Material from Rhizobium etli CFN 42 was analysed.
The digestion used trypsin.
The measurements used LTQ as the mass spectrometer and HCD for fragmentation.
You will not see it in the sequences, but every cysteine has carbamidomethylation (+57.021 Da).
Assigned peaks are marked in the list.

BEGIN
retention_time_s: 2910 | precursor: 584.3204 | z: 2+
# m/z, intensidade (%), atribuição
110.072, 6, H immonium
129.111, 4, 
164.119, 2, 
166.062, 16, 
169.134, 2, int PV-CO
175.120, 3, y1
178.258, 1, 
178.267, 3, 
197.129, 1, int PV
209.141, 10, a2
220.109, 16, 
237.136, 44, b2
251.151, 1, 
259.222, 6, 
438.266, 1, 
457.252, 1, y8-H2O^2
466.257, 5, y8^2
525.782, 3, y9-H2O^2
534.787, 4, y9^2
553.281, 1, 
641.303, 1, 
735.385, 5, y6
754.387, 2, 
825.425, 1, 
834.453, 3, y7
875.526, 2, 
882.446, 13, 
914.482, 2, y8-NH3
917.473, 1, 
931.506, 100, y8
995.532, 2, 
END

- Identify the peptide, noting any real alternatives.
  VHPVTNTIMR (prob. 0.99)

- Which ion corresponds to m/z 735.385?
  mz=735.385; ion=y6; description=the last 6 residues (TNTIMR), charge 1+